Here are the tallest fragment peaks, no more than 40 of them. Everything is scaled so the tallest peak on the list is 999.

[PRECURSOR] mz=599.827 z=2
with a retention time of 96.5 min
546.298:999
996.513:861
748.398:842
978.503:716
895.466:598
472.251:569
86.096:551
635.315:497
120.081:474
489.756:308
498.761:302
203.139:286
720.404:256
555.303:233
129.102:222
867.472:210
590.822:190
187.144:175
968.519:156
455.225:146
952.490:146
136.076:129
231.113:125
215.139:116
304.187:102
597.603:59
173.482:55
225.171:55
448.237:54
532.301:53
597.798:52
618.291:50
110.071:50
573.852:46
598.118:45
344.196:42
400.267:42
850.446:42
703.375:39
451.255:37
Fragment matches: 86.096 [imm L/I], 120.081 [imm F], 136.076 [imm Y], 187.144 [internal TL-28], 203.139 [y2], 215.139 [internal TL], 304.187 [y3], 448.237 [b7^2], 451.255 [y4], 455.225 [b4-17], 472.251 [b4], 489.756 [b8-18^2], 498.761 [b8^2], 546.298 [b9-18^2], 555.303 [b9^2], 590.822 [parent-18^2], 618.291 [b5-17], 635.315 [b5], 720.404 [a6], 748.398 [b6], 867.472 [a7], 895.466 [b7], 968.519 [a8], 978.503 [b8-18], 996.513 [b8]
Sequences that fit:
1. RLSDYLFTLA - very high
Chemical formula: C56H87N13O16; Theoretical neutral mass: 1197.6394 Da; Protein match: Corrinoid adenosyltransferase MMAB (MMAB, Q96EY8); Species: Homo sapiens; Residues the ladder does not order: R1-D4

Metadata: In terms of species, the sample is from Homo sapiens. Recorded for this sample: run type: fraction series; strain: SK-N-MC expressing HLA-A*02:01; material: cells; health: Ewing sarcoma; treatment: interferon gamma; dose: 100 IU/mL; time: 24 h; extract: HLA class I peptides (bb7.2 immunoprecipitation); fraction: 6. The analysis was done without digesting the sample with a protease. The instrument was Orbitrap Fusion, and the fragmentation method was HCD.